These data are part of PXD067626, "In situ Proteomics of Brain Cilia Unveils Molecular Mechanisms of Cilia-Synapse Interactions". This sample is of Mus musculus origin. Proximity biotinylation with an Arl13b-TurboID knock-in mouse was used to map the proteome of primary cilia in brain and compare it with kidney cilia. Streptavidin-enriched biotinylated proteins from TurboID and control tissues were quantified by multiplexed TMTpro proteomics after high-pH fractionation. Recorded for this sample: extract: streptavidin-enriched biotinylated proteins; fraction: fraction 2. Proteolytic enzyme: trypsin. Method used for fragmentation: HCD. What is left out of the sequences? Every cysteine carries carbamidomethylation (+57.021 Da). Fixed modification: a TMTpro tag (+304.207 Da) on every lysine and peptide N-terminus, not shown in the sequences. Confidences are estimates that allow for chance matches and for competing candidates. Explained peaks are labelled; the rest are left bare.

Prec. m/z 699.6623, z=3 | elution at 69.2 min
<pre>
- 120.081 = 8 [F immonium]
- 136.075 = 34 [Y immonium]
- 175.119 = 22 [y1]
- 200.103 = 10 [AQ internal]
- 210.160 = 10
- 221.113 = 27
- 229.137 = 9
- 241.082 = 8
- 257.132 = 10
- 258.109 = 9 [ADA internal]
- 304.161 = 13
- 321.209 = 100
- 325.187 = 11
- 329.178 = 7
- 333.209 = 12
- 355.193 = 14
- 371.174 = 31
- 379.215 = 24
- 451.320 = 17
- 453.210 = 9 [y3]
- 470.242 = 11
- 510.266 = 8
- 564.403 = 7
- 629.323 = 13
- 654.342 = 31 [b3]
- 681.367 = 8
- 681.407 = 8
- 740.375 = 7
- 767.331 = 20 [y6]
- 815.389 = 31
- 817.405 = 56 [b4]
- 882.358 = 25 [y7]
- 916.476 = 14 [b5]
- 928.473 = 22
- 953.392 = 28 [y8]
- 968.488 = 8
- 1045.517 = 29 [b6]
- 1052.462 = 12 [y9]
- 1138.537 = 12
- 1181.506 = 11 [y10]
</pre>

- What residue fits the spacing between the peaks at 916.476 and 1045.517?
  Difference 129.041, in line with glutamate (E) (residue mass 129.043).

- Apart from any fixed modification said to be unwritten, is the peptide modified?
  No, none to report.

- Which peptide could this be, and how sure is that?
  #1 FSDYVEVADAQDYDR (firm)

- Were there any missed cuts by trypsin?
  It has none.

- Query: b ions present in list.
  b3, b4, b5 and b6.

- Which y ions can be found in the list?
  y1, y3, y6, y7, y8, y9 and y10.

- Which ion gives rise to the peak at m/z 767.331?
  Assignment for m/z 767.331: y6, i.e. the last 6 residues (AQDYDR), charge 1+.